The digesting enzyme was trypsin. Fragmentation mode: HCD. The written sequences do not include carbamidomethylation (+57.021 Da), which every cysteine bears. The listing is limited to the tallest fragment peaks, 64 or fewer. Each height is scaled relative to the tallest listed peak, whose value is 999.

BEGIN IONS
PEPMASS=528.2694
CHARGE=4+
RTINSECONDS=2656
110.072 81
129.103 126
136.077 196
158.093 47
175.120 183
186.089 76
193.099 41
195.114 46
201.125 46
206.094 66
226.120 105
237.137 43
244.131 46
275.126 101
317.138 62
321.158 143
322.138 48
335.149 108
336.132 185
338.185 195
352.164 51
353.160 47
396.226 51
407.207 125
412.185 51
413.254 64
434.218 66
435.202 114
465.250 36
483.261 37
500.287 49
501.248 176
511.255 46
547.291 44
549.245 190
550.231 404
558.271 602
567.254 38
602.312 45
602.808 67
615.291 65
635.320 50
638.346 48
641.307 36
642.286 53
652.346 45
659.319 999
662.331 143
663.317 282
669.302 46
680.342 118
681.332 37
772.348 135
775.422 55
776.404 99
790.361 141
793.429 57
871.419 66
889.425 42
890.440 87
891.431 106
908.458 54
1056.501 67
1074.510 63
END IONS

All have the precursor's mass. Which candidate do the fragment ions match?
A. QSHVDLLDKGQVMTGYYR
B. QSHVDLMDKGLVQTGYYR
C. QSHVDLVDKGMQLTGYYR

A, that is, QSHVDLLDKGQVMTGYYR.

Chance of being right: 99%
Labelled peaks: y1 175.120, y2 338.185, y3 501.248, y4 558.271, y5 659.319, y6 790.361, y7 889.425, y9 1074.510, b3 353.160, b5 567.254, b6 680.342, b7 793.429, b8 908.458, b10 2+ 547.291, y1-NH3 158.093, y2-NH3 321.158, y5-H2O 641.307, y6-H2O 772.348, y7-H2O 871.419, y9-H2O 1056.501, b3-H2O 335.149, b3-NH3 336.132, b4-H2O 434.218, b4-NH3 435.202, b5-H2O 549.245, b5-NH3 550.231, b5-H2O 2+ 275.126, b6-H2O 662.331, b6-NH3 663.317, b7-H2O 775.422, b7-NH3 776.404, b8-H2O 890.440, b8-NH3 891.431, b11-H2O 2+ 602.312, b11-NH3 2+ 602.808, b12-NH3 2+ 652.346, GQ internal 186.089, HV internal 237.137, DK internal 244.131, HVD internal 352.164, KGQV internal 413.254, HVDL internal 465.250, Imm-H 110.072, Imm-Y 136.077